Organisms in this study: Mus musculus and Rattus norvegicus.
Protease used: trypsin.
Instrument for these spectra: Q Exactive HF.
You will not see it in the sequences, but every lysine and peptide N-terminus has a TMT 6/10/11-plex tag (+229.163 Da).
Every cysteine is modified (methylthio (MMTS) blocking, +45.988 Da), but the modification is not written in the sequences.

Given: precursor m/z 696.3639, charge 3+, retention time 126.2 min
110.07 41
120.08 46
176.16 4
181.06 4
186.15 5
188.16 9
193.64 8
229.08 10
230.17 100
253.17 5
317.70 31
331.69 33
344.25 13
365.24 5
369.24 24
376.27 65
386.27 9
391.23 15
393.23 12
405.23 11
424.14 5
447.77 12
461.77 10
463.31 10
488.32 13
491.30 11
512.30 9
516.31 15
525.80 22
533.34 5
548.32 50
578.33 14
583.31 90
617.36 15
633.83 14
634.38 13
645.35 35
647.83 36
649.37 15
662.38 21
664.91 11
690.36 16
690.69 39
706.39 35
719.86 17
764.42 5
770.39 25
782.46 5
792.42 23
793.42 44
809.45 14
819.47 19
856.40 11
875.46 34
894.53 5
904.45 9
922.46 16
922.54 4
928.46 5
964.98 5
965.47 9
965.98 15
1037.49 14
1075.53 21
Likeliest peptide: RFEFIQDESGTGDK, 99%
Elemental formula: C86[13C]8H145N21[15N]2O30; Calculated mass: 2086.0737 Da; Share of listed intensity explained: 68%; Species: Rattus norvegicus; Neutral mass: 2086.070 Da; Order not shown by the fragments: none
Marked peaks:
110.07 41 unknown
120.08 46 immonium F
176.16 4 unknown
181.06 4 unknown
186.15 5 unknown
188.16 9 unknown
193.64 8 b1++
229.08 10 unknown
230.17 100 whole tag
253.17 5 unknown
317.70 31 unknown
331.69 33 b3++
344.25 13 unknown
365.24 5 unknown
369.24 24 unknown
376.27 65 y1
386.27 9 b1
391.23 15 unknown
393.23 12 unknown
405.23 11 b4++
424.14 5 unknown
447.77 12 unknown
461.77 10 b5++
463.31 10 unknown
488.32 13 unknown
491.30 11 y2
512.30 9 unknown
516.31 15 b2-NH3
525.80 22 b6++
533.34 5 b2
548.32 50 y3
578.33 14 unknown
583.31 90 b7++
617.36 15 unknown
633.83 14 unknown
634.38 13 a3
645.35 35 b3-NH3
647.83 36 b8++
649.37 15 y4
662.38 21 b3
664.91 11 unknown
690.36 16 p-H2O+++
690.69 39 p-NH3+++
706.39 35 y5
719.86 17 b10++
764.42 5 unknown
770.39 25 b11++
782.46 5 unknown
792.42 23 b4-NH3
793.42 44 y6
809.45 14 b4
819.47 19 unknown
856.40 11 b13++
875.46 34 unknown
894.53 5 unknown
904.45 9 y7-H2O
922.46 16 y7
922.54 4 unknown
928.46 5 unknown
964.98 5 unknown
965.47 9 unknown
965.98 15 unknown
1037.49 14 y8
1075.53 21 unknown